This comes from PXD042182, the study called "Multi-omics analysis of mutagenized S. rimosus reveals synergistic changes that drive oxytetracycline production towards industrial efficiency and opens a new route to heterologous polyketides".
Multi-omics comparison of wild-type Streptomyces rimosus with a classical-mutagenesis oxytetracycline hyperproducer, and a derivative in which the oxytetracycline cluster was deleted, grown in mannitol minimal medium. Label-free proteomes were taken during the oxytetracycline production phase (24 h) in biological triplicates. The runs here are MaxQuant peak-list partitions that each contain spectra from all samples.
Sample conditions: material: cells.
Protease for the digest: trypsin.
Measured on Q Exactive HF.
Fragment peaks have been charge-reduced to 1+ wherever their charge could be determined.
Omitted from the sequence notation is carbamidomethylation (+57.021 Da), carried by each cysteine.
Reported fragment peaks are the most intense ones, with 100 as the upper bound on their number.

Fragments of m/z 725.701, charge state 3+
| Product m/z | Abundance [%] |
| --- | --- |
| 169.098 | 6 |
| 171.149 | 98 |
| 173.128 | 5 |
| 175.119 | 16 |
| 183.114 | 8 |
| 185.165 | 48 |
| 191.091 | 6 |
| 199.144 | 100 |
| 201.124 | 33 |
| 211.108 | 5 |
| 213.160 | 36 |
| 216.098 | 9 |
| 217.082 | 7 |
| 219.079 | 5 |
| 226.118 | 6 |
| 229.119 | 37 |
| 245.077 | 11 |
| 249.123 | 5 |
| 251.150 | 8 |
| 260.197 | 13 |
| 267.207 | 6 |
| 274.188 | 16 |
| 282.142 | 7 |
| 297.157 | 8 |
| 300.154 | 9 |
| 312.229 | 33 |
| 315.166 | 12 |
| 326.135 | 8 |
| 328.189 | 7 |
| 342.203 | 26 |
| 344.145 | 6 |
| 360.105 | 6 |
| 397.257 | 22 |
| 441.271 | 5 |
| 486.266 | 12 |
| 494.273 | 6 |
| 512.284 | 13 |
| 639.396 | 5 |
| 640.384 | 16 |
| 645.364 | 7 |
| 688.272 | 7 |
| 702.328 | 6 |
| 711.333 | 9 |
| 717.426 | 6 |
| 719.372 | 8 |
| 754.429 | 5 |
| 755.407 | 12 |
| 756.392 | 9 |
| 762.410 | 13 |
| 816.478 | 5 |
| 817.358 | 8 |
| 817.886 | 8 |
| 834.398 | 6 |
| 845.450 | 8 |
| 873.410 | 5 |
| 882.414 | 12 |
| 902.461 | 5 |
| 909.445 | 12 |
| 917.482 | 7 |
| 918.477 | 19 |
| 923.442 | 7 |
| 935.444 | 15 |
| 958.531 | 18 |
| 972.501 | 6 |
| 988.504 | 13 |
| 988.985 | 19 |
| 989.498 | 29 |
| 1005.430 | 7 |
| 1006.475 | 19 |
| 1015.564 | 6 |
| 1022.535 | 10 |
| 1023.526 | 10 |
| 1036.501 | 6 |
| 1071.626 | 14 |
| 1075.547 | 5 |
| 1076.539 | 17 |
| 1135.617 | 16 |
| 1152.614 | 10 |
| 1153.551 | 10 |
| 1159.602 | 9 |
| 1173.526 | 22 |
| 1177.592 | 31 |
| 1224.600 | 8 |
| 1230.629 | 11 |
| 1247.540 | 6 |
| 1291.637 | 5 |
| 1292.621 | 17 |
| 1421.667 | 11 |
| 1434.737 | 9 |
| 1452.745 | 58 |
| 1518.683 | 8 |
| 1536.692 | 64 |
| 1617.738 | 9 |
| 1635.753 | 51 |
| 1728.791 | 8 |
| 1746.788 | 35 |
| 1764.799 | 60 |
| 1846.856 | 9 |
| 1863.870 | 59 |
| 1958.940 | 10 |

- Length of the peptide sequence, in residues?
  Number of residues: 19.

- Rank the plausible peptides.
  VVIVEVDEDTSAYDKN[Deamidated]HIK (99%)

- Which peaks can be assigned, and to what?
  260.20 is y2, 397.26 is y3, 512.28 is y4, 640.38 is y5, 755.41 is y6, 918.48 is y7, 989.50 is y8, 1076.54 is y9, 1177.59 is y10, 1292.62 is y11, 1421.67 is y12, 711.33 is y12^2, 1536.69 is y13, 1635.75 is y14, 1764.80 is y15, 1863.87 is y16, 988.99 is y17^2, 199.14 is b2, 312.23 is b3, 754.43 is b7, 494.27 is y4-H2O, 702.33 is y12-H2O^2, 1518.68 is y13-H2O, 1617.74 is y14-H2O, 1746.79 is y15-H2O, 1846.86 is y16-NH3, 923.44 is y16-H2O^2, 1958.94 is y17-H2O, 1006.48 is b18-NH3^2, 171.15 is a2, 185.17 is VI-CO internal, 201.12 is VE-CO internal, 211.11 is VE-H2O internal, 213.16 is VI internal, 217.08 is DT internal, 229.12 is VE internal, 245.08 is DE internal, 251.15 is HI internal, 326.14 is EVD-H2O internal, 328.19 is VEV internal, 342.20 is IVE internal, 344.15 is EVD internal, 360.11 is DED internal, 441.27 is VIVE internal

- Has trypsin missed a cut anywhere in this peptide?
  Missed cleavages: 1; C-terminal to K15.